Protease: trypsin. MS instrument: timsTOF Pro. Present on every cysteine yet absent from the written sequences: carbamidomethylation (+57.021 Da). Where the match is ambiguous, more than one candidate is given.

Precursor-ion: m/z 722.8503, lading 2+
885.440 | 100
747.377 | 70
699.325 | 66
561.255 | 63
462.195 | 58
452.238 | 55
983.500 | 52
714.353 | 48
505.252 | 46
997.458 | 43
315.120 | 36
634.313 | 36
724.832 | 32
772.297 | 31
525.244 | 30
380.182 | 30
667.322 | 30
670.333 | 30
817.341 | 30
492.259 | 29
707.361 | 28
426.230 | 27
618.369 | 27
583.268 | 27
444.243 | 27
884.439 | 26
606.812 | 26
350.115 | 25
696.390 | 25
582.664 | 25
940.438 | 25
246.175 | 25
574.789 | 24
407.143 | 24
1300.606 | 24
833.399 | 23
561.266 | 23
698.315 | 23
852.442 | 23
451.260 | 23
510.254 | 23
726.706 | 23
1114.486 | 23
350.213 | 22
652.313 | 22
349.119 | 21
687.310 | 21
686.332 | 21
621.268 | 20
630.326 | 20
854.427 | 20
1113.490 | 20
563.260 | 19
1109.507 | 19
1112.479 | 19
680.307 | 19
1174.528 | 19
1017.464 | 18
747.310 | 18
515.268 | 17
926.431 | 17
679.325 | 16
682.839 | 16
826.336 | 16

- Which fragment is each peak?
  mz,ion
246.175,y2+ +VK
505.252,y5+ +GDS
747.377,y7+ +IE
884.439,y8+ +H
983.500,y9+ +V
492.259,y9++
679.325,y12++ +TCL
349.119,b3+ +STC
462.195,b4+ +L
561.266,b5+ +V
698.315,b6+ +H
940.438,b8+ +IE
997.458,b9+ +G
1112.479,b10+ +D
670.333,y12-H2O++
680.307,b6-H2O+
714.353,p-NH3++
350.213,int LVH
1113.490,b10+ isotope
1114.486,b10+ 2nd isotope

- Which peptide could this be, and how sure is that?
  STCLVHIEGDSVK
Match confidence: very high, 99%

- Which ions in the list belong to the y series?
  y2, y5, y7, y8, y9 and y12.

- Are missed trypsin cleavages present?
  No missed sites.

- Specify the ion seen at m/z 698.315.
  The peak at m/z 698.315 is assigned to b6+, which represents the first 6 residues (STCLVH), charge 1+.